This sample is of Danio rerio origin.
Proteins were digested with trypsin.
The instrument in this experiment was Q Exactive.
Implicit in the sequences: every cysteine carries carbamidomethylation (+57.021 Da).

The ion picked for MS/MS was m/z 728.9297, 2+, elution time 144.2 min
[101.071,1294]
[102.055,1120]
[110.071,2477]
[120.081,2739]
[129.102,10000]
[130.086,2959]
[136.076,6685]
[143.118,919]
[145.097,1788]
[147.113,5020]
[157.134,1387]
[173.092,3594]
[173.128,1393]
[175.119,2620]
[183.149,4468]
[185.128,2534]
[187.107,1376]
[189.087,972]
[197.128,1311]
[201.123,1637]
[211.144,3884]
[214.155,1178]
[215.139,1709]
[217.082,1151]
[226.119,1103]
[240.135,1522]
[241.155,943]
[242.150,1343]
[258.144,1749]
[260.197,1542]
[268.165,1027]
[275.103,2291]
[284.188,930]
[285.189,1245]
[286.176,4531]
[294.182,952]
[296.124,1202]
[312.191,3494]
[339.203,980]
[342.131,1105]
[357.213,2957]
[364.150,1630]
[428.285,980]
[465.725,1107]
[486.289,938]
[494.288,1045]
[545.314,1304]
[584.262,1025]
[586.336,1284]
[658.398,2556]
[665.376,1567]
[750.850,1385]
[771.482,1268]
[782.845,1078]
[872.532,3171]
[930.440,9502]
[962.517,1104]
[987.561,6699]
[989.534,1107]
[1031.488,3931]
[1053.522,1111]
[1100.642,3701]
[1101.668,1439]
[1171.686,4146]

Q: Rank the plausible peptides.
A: TAIAIDTIINQKR
Estimated confidence: almost certain

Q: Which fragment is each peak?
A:
- 987.561: y8
- 286.176: b3
- 1171.686: y10
- 1100.642: y9
- 173.092: b2
- 872.532: y7
- 357.213: b4
- 175.119: y1
- 658.398: y5
- 145.097: a2
- 545.314: y4
- 101.071: Imm-Q
- 586.336: y10²⁺
- 771.482: y6
- 494.288: y8²⁺
- 268.165: b3-H2O
- 339.203: b4-H2O

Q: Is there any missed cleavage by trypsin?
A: It contains 1, located after K12.

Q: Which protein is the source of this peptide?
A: ATP synthase subunit alpha (atp5fa1, Q08BA1), residues 218 to 230.

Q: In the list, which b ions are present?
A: b2, b3 and b4.